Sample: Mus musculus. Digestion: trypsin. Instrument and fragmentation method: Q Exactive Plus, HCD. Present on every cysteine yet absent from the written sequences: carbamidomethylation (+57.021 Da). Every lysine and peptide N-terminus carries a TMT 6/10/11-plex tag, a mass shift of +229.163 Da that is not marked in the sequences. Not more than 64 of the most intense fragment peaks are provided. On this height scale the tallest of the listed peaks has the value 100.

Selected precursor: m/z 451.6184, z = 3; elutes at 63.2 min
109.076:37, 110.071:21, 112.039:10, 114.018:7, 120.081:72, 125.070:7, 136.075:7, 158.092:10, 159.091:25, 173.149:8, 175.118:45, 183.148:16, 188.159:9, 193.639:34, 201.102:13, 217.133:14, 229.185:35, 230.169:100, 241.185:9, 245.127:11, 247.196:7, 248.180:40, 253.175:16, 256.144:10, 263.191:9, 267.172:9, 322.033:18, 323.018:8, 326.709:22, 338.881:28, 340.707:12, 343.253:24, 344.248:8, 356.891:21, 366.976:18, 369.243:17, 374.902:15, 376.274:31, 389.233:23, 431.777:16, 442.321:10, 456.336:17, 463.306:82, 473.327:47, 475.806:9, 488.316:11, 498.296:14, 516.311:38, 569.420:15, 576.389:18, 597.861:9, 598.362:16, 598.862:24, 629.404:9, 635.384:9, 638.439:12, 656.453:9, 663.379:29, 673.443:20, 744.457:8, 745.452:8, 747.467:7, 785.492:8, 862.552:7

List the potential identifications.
{"RFFPISK": "99%"}

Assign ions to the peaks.
120.081 is imm(F) | 193.639 is b1++ | 230.169 is whole tag | 267.172 is b2++ | 340.707 is b3++ | 376.274 is y1 | 389.233 is b4++ | 463.306 is y2 | 516.311 is b2-NH3 | 576.389 is y3 | 663.379 is b3-NH3 | 673.443 is y4

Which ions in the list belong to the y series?
y1, y2, y3 and y4.

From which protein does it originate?
Translation initiation factor eIF2B subunit epsilon (Eif2b5, Q8CHW4), residues 51 to 57.